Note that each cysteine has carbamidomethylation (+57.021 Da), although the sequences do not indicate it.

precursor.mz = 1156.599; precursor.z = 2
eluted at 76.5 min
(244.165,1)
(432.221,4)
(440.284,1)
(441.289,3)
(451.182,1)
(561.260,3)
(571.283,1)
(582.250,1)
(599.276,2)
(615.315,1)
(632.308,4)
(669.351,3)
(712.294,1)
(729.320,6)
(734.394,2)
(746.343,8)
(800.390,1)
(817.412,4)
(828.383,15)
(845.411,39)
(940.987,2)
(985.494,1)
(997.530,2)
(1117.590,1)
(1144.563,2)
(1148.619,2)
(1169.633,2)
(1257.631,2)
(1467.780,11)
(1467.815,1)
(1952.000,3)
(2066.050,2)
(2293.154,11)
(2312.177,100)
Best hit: FVNAEANVPILM(ox)QSLDNPVPK
ID confidence: secure, 99%
Modifications: oxidation on M12
Formula: C103H166N26O32S
Monoisotopic mass: 2311.1882 Da
Explained intensity: 87%
Cleavages seen: 13 of 20
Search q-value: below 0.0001
Observed mass: 2311.183 Da
Ion assignments: 244.17 -> y2, 432.22 -> b4, 440.28 -> y4, 561.26 -> b5, 632.31 -> b6, 669.35 -> y6, 729.32 -> b7-NH3, 734.39 -> y13++, 746.34 -> b7, 817.41 -> a8, 828.38 -> b8-NH3, 845.41 -> b8, 940.99 -> y17++, 997.53 -> y9, 1144.56 -> y10, 1257.63 -> y11, 1467.78 -> y13, 1952.00 -> y18, 2066.05 -> y19, 2312.18 -> precursor

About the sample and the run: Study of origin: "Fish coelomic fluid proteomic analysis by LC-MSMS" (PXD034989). Proteolysis: trypsin. Instrument: timsTOF Pro.